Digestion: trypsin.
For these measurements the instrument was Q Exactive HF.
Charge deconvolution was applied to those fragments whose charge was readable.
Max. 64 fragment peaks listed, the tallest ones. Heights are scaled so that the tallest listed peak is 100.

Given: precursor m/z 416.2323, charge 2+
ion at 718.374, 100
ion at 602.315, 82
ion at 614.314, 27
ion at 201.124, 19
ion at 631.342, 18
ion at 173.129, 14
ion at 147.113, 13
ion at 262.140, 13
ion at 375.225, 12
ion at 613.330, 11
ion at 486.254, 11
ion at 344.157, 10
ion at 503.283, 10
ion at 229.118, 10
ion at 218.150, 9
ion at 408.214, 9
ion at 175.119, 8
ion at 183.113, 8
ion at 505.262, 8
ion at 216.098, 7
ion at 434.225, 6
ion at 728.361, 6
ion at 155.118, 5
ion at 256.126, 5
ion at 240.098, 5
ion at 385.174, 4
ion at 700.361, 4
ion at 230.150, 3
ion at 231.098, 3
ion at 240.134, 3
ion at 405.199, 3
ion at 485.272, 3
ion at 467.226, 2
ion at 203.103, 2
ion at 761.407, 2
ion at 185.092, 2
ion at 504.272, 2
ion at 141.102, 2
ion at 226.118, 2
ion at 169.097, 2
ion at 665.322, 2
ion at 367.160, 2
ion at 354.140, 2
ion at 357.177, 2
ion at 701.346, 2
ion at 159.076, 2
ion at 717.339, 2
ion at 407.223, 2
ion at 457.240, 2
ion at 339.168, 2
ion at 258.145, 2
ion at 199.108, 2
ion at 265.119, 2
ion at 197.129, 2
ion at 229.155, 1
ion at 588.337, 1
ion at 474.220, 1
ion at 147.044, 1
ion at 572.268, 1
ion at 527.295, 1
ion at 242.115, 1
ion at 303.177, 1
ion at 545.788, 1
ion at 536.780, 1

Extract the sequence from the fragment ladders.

A neutral mass of 830.450 Da follows from the precursor at m/z 416.2323 with charge 2+.

y series from the C-terminal end, starting value H2O + H+ (19.018):
y1 147.113: +128.095 = K
y2 262.140: +115.027 = D
y3 375.225: +113.085 = L/I
y4 503.283: +128.058 = Q
y5 631.342: +128.059 = Q
y6 718.374: +87.032 = S
End of the y ladder to MH+: 113.08 = L/I

b ions: N-terminus first, starting mass one proton (1.007):
b2 201.124: +200.117 = a gap, perhaps L/I + S, or T + V
b4 457.240: +256.116 = tentatively Q + Q
(MH+ - H2O) less the final b ion: 356.21 = residues left unassigned

matched_peptide = LSQQLDK; calculated_mass = 830.450 Da. Note that the steps do not separate L from I.

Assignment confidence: 99%
Fragment matches: 718.37 [y6+], 614.31 [y5-NH3+], 201.12 [b2+], 631.34 [y5+], 173.13 [a2+], 147.11 [y1+], 262.14 [y2+], 375.23 [y3+], 613.33 [y5-H2O+], 486.25 [y4-NH3+], 344.16 [internal SQQ], 503.28 [y4+], 229.12 [internal LD], 183.11 [b2-H2O+], 216.10 [internal SQ], 700.36 [y6-H2O+], 485.27 [y4-H2O+], 357.18 [internal QLD], 701.35 [y6-NH3+], 407.22 [p-H2O++], 457.24 [b4+]